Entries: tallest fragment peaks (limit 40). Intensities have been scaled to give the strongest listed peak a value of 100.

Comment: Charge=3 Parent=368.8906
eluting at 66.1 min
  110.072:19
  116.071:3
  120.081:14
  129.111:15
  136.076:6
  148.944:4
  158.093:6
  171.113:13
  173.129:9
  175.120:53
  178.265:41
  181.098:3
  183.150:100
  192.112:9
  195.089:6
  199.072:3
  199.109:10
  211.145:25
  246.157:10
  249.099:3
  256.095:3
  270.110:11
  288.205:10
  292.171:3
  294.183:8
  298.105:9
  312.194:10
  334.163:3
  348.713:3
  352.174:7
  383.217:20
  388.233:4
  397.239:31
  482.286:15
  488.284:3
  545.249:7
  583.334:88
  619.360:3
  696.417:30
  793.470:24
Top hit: TPLPITVHAR
Confidence: 99%
Modifications: none
Elemental formula: C50H85N15O13
Theoretical neutral mass: 1103.6451 Da
Precursor error: +4.4 ppm
Intensity explained: 76%
Bond coverage: 8 of 9
Source protein: Putative nitrogen fixation protein (RHECIAT_PB0000276, B3Q2S8)
Taxon: Rhizobium etli
Specificity: one end was not made by the enzyme
Fragment matches:
* 110.072 = imm H
* 158.093 = y1-NH3
* 171.113 = a2
* 175.120 = y1
* 181.098 = b2-H2O
* 183.150 = int(PL-CO)
* 192.112 = y3²⁺
* 199.109 = b2
* 211.145 = int(PL)
* 246.157 = y2
* 292.171 = y5²⁺
* 294.183 = b3-H2O
* 312.194 = b3
* 348.713 = y6²⁺
* 383.217 = y3
* 388.233 = y7-H2O²⁺
* 397.239 = y7²⁺
* 482.286 = y4
* 583.334 = y5
* 619.360 = int(PITVHA)
* 696.417 = y6
* 793.470 = y7

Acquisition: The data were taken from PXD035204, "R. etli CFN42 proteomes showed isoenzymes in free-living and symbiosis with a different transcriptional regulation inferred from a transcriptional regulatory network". The biological material was derived from Rhizobium etli CFN 42. Digestion enzyme: trypsin. Run on LTQ, fragmented with HCD.